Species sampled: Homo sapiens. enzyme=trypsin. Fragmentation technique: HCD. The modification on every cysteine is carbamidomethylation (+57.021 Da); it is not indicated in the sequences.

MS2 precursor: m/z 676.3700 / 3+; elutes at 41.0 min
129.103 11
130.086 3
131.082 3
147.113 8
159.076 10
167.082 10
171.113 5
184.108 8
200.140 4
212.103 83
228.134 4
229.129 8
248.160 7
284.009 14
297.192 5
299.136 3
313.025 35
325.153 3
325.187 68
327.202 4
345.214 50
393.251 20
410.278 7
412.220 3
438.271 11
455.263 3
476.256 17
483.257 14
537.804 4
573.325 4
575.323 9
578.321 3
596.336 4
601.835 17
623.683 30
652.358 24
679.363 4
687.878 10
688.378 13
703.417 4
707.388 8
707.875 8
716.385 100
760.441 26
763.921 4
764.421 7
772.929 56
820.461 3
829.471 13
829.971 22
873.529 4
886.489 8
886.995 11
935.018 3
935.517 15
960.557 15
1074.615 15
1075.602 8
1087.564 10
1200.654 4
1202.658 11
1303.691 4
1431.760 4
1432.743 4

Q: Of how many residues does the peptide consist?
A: Residues: 21.

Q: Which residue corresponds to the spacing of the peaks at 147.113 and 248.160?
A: The residue matching the gap of 101.047 is threonine (T), residue mass 101.048.

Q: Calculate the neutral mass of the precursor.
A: By the relation M = (m/z − 1.00728) × 3, M is 2026.088 Da.

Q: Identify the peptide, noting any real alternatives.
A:
* ASPNLIGATGANSLGKVMPTK, 0.99

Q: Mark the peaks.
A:
- y1-H2O+, 129.103
- y1-NH3+, 130.086
- a2+, 131.082
- y1+, 147.113
- b2+, 159.076
- internal-IG, 171.113
- internal-PN-CO, 184.108
- internal-PN, 212.103
- a3+, 228.134
- y2+, 248.160
- internal-SPN, 299.136
- internal-PNL, 325.187
- y3-H2O+, 327.202
- y3+, 345.214
- internal-SPNL, 412.220
- internal-PNLI, 438.271
- a5+, 455.263
- y4+, 476.256
- b5+, 483.257
- y10++, 537.804
- y11++, 573.325
- y5+, 575.323
- b6+, 596.336
- y12++, 601.835
- y19+++, 623.683
- y13++, 652.358
- y14-NH3++, 679.363
- y14++, 687.878
- y14++ 13C, 688.378
- y6+, 703.417
- y15-H2O++, 707.388
- y15-NH3++, 707.875
- y15++, 716.385
- y7+, 760.441
- y16-H2O++, 763.921
- y16-NH3++, 764.421
- y16++, 772.929
- y17-H2O++, 820.461
- y17++, 829.471
- y17++ 13C, 829.971
- y8+, 873.529
- y18++, 886.489
- y18++ 13C, 886.995
- y19++, 935.018
- y9+, 960.557
- y12+, 1202.658
- y15+, 1431.760